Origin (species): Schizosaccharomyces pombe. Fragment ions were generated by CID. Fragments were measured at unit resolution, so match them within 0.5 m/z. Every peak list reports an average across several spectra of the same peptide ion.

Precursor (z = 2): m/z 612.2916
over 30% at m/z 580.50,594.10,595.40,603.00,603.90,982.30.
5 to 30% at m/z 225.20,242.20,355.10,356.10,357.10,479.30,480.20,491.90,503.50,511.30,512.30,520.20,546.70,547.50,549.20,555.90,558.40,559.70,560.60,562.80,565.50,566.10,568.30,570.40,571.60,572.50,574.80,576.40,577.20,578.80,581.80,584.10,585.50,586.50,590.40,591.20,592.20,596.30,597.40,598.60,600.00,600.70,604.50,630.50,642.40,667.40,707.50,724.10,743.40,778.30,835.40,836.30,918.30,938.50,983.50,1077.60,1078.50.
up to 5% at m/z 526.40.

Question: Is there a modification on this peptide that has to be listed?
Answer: Yes. What should be reported: oxidation on M3 and oxidation on M7.

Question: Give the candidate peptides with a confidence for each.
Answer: LQM[Oxidation]QLDM[Oxidation]NAK
ID confidence: 0.99

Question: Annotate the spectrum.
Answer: 225.20: b2-NH3 | 242.20: b2 | 479.30: y4 | 491.90: y8++ | 555.90: y9++ | 594.10: y5 | 603.00: p-H2O++ | 630.50: b5 | 707.50: y6 | 835.40: y7 | 836.30: y7 13C | 982.30: y8 | 1077.60: b9 | 1078.50: b9 13C

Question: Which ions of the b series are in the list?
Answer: b2, b5 and b9.

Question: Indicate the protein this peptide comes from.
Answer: THO complex subunit tho7 (tho7, Q9P7J4), residues 54 to 63.

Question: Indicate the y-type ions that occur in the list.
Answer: y4, y5, y6, y7, y8 and y9.